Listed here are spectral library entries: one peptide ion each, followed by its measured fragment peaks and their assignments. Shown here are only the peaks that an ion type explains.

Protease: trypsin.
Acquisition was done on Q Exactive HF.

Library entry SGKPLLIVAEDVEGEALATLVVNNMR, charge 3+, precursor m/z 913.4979
peak(201.087, 8) <int AE>
peak(273.155, 5) <b3>
peak(306.158, 6) <y2>
peak(316.113, 14) <int AED>
peak(324.228, 10) <int PLL>
peak(415.182, 8) <int VAED>
peak(420.200, 13) <y3>
peak(437.313, 6) <int PLLI>
peak(534.245, 35) <y4>
peak(536.384, 8) <int PLLIV>
peak(596.376, 16) <b6>
peak(633.314, 68) <y5>
peak(709.461, 22) <b7>
peak(732.382, 100) <y6>
peak(769.407, 5) <b15²⁺>
peak(804.925, 8) <b16²⁺>
peak(808.528, 22) <b8>
peak(845.467, 46) <y7>
peak(879.561, 11) <b9>
peak(946.516, 91) <y8>
peak(999.541, 13) <y9-H2O>
peak(1017.550, 80) <y9>
peak(1123.638, 15) <b11>
peak(1130.641, 30) <y10>
peak(1201.676, 18) <y11>
peak(1222.686, 7) <b12>
peak(1351.757, 9) <b13>
peak(1387.725, 10) <y13>
peak(1608.849, 6) <b16>
Confidence in the match: 99%